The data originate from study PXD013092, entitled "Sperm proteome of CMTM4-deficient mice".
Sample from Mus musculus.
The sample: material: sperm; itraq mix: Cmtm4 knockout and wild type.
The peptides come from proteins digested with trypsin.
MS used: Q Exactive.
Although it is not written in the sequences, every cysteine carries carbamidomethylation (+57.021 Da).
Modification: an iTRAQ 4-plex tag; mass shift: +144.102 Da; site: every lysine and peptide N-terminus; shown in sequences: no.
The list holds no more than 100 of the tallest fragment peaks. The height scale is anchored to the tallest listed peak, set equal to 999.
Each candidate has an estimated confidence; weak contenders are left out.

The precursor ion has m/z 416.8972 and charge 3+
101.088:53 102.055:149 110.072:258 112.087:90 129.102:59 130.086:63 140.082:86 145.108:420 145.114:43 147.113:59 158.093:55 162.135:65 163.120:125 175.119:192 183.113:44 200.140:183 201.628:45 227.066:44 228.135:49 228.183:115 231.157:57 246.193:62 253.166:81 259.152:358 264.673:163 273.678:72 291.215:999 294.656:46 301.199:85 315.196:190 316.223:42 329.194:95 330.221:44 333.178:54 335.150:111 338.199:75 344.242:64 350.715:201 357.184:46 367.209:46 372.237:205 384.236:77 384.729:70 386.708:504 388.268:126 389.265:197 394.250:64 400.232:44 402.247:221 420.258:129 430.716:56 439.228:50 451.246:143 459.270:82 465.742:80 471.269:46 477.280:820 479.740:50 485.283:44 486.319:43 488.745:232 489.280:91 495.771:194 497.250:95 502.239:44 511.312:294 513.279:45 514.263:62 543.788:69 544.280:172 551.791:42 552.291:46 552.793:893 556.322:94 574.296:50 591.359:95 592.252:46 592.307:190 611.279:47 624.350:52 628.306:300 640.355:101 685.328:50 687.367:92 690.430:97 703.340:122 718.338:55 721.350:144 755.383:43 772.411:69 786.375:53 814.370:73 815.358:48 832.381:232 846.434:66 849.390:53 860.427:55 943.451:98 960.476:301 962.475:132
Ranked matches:
1) NLREDGEK (99%)
Mods: only the fixed ones
Chemical formula: C46[13C]6H89N15[15N]2O18
Error: -1.3 ppm
Intensity explained: 45%
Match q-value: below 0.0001
Measured neutral mass: 1247.670 Da
Stretches of unproven order: none
Fragment assignments: imm(E) = 102.06 | imm(R-NH3) = 112.09 | cleaved tag = 145.11 | y2-H2O 2+ = 201.63 | a1 = 231.16 | b1 = 259.15 | b3 2+ = 264.67 | y1 = 291.22 | b4 2+ = 329.19 | a2 = 344.24 | b2 = 372.24 | b5 2+ = 386.71 | y2-H2O = 402.25 | y2 = 420.26 | y6-NH3 2+ = 430.72 | y6 2+ = 439.23 | y3-H2O = 459.27 | y3 = 477.28 | b7 2+ = 479.74 | y7 2+ = 495.77 | b3-NH3 = 511.31 | internal LRED = 514.26 | y4-H2O = 574.30 | y4 = 592.31 | b4-NH3 = 640.36 | y5-H2O = 703.34 | y5 = 721.35 | b5-NH3 = 755.38 | b5 = 772.41 | y6-NH3 = 860.43